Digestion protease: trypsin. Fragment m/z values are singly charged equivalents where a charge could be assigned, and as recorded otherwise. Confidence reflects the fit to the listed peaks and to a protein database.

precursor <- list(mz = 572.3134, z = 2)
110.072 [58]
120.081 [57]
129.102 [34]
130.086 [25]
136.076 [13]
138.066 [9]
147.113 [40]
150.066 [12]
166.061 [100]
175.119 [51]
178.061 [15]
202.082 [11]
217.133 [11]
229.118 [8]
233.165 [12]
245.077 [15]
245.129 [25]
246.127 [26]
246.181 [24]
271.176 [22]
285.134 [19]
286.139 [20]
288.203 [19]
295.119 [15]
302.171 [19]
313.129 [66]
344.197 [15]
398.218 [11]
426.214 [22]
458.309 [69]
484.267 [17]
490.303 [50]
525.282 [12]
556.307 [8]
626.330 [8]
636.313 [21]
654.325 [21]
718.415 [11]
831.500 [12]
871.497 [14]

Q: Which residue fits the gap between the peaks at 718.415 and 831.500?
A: Gap of 113.085 observed, consistent with residue mass 113.084 for leucine or isoleucine (L/I).

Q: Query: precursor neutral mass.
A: Mass (neutral) 1142.612 Da, computed as (m/z − 1.00728) × 2.

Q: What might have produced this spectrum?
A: (fo)-HFIVEPFVK [85%]

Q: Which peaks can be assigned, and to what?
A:
- 110.072: Imm-H
- 120.081: Imm-F
- 129.102: y(1)-H2O
- 130.086: y(1)-NH3
- 138.066: a(1)
- 147.113: y(1)
- 166.061: b(1)
- 217.133: int PF-CO
- 229.118: int VE
- 245.129: int PF
- 246.181: y(2)
- 285.134: a(2)
- 295.119: b(2)-H2O
- 313.129: b(2)
- 344.197: int PFV
- 398.218: a(3)
- 426.214: b(3)
- 490.303: y(4)
- 525.282: b(4)
- 626.330: a(5)
- 636.313: b(5)-H2O
- 654.325: b(5)
- 718.415: y(6)
- 831.500: y(7)

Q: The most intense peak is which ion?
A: Peak m/z 166.061 -> b(1): the first residue (H), charge 1+.

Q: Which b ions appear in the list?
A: b1, b2, b3, b4 and b5.

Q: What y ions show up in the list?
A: y1, y2, y4, y6 and y7.

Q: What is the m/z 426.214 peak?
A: For m/z 426.214, the assignment is b(3): the first 3 residues (HFI), charge 1+.